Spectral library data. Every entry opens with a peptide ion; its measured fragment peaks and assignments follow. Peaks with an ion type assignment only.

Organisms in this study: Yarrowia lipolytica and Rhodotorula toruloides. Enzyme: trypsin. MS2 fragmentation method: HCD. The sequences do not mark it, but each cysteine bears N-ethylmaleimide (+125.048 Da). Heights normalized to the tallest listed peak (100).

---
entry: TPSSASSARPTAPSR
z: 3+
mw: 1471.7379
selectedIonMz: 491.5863
mz: [157.097,171.112,175.118,181.097,185.091,199.107,286.138,342.177,359.202,457.903,471.758,485.582,515.275,550.794,585.303,594.309,628.340,628.820,637.825,686.352,838.451,925.481,1012.512]
rel: [4,10,3,1,3,8,2,1,1,29,4,4,15,17,4,43,7,11,100,16,1,2,1]
annotation: ["internal PS-CO","a2","y1","b2-H2O","internal PS","b2","b3","y3-NH3","y3","y14^3+","y9^2+","precursor-H2O^3+","y10^2+","y11^2+","y12-H2O^2+","y12^2+","y6","y13-H2O^2+","y13^2+","y14^2+","y8-NH3","y9-NH3","y10-NH3"]
Match probability: 99%

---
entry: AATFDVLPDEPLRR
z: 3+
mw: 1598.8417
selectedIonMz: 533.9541
mz: [115.086,120.080,143.081,173.092,175.118,187.107,215.101,221.128,231.112,244.128,249.124,263.103,271.181,326.700,335.703,362.172,364.152,441.742,498.284,527.951,547.819,605.333,670.393,678.867,708.371,729.391,755.901,764.908,865.451,882.480]
rel: [10,6,8,4,3,9,7,16,3,6,4,3,3,3,21,3,5,19,21,23,44,100,6,65,2,61,3,6,5,5]
annotation: ["a2","Imm-F","b2","internal AT","y1","internal DV-CO","internal DV","internal TF-CO","internal TF-H2O","b3","internal TF","internal FD","y4^2+","y5-H2O^2+","y5^2+","internal FDV","internal TFD","y7^2+","y8^2+","precursor-H2O^3+","y9^2+","y10^2+","y5","y11^2+","internal PDEPLR","y12^2+","y13-H2O^2+","y13^2+","y7-NH3","y7"]
Match probability: 99%

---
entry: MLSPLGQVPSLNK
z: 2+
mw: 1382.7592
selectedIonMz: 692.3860
mz: [129.102,147.112,157.097,173.128,183.149,185.092,201.123,211.144,217.137,245.132,261.156,268.167,280.165,298.177,299.172,332.164,355.197,374.242,396.225,412.219,461.274,478.279,495.294,518.293,526.810,540.316,541.297,542.300,558.326,561.320,570.326,657.395,727.378,785.452,808.432,825.446,826.449,842.474,955.557,1034.595,1052.608,1139.642,1252.720]
rel: [7,6,5,3,12,8,5,8,53,30,10,3,5,6,2,26,3,3,7,3,3,3,9,4,100,4,3,3,70,21,65,18,3,9,4,3,7,57,16,2,71,48,4]
annotation: ["y1-H2O","y1","internal SP-CO","internal LS-CO","internal PL-CO","internal SP","internal LS","internal PL","a2","b2","y2","internal PLG","internal LSP-H2O","internal LSP","internal LGQ","b3","internal SPLG","y3","internal PLGQ","internal QVPS","y4","y9^2+","internal PLGQV","y10-NH3^2+","y10^2+","y5-H2O","y5-NH3","b5","y5","y11-H2O^2+","y11^2+","y6","b7","y7","b8-H2O","y8-NH3","b8","y8","y9","y10-H2O","y10","y11","y12"]
Match probability: 99%

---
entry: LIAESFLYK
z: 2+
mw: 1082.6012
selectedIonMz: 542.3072
mz: [120.080,129.101,136.075,147.112,199.179,227.174,310.176,429.229,657.358,786.401,839.429,857.440,970.522]
rel: [6,5,6,3,57,17,5,3,7,9,2,100,8]
annotation: ["Imm-F","y1-H2O","Imm-Y","y1","a2","b2","y2","y7^2+","y5","y6","y7-H2O","y7","y8"]
Match probability: 99%

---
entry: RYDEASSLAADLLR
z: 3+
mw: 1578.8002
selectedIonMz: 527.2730
mz: [115.086,136.074,143.081,157.132,173.127,175.118,185.127,201.122,258.107,271.175,272.160,288.202,294.178,318.142,329.697,352.653,361.658,386.239,396.169,401.286,435.197,452.711,461.716,497.234,516.313,564.240,587.350,607.281,635.277,658.387,694.312,704.299,722.309,771.471,781.347,791.330,809.340,858.502,894.429,904.414,922.424,945.535,993.462,1179.521]
rel: [2,1,2,2,6,6,2,3,2,1,1,4,1,7,3,6,1,2,13,16,4,13,4,5,32,16,73,1,18,100,1,13,12,13,3,49,63,8,5,3,26,3,5,2]
annotation: ["internal AA-CO","Imm-Y","internal AA","internal LA-CO","internal SL-CO","y1","internal LA","internal SL","internal AAD","y2-NH3","internal SLA","y2","y5^2+","b5^2+","y6^2+","b6-H2O^2+","b6^2+","y7^2+","b7-H2O^2+","y3","b3","b8-H2O^2+","b8^2+","b9^2+","y4","b4","y5","a5","b5","y6","a6","b6-H2O","b6","y7","a7","b7-H2O","b7","y8","a8","b8-H2O","b8","y9","b9","b11"]
Match probability: 99%